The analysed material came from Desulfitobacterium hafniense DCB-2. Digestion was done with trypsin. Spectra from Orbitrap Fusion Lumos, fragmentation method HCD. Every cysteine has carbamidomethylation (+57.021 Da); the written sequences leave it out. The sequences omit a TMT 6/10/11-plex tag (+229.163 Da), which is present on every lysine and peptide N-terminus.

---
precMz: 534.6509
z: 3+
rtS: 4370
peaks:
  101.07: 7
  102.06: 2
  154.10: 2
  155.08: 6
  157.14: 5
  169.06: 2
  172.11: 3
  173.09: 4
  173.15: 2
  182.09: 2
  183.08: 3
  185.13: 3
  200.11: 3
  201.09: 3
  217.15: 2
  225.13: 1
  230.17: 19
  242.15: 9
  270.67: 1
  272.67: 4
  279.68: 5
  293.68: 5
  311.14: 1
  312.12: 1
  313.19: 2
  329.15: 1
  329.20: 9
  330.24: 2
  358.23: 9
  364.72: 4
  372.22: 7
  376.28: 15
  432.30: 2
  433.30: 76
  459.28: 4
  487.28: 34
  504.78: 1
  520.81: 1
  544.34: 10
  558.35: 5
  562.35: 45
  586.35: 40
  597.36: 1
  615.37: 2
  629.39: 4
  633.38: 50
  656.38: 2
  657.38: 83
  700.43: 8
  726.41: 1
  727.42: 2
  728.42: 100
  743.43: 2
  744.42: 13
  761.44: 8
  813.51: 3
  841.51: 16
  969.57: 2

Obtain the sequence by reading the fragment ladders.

The neutral mass of the precursor (m/z 534.6509, 3+) is 1600.931 Da.

y series, reading in from the C-terminus, initial value water plus a proton (19.018):
y1 376.28: +357.26 = K(+229.16)
y2 433.30: +57.02 = G
y3 562.35: +129.05 = E
y4 633.38: +71.03 = A
y5 761.44: +128.06 = Q
Last y -> MH+ (whole peptide): 840.50 = a gap that this step does not resolve

The b series goes from the N-terminus, and its starting value is a proton (1.007):
b1 358.23: +357.22 = Q with the terminal +229.16
b2 487.28: +129.05 = E
b3 586.35: +99.07 = V
b4 657.38: +71.03 = A
b5 728.42: +71.04 = A
b6 841.51: +113.09 = L/I
b7 969.57: +128.06 = Q

QEVAALQAEGK is the matched peptide, and its calculated mass is 1600.919 Da. The mass differences alone cannot distinguish L from I.

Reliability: 99%
Labelled peaks: imm Q = 101.07 | imm E = 102.06 | int AL-28 = 157.14 | int QA-28 = 172.11 | int AE-28 = 173.09 | int AE-18 = 183.08 | int AL = 185.13 | int QA = 200.11 | int AE = 201.09 | y2^2 = 217.15 | intact tag = 230.17 | int LQ = 242.15 | y3-18^2 = 272.67 | int QAE-18 = 311.14 | int ALQ = 313.19 | int QAE = 329.15 | a1 = 330.24 | b1 = 358.23 | y5-18^2 = 372.22 | y1 = 376.28 | y2 = 433.30 | a2 = 459.28 | b2 = 487.28 | y3-18 = 544.34 | a3 = 558.35 | y3 = 562.35 | b3 = 586.35 | y4-18 = 615.37 | a4 = 629.39 | y4 = 633.38 | b4 = 657.38 | a5 = 700.43 | b5 = 728.42 | y5-18 = 743.43 | y5-17 = 744.42 | y5 = 761.44 | a6 = 813.51 | b6 = 841.51 | b7 = 969.57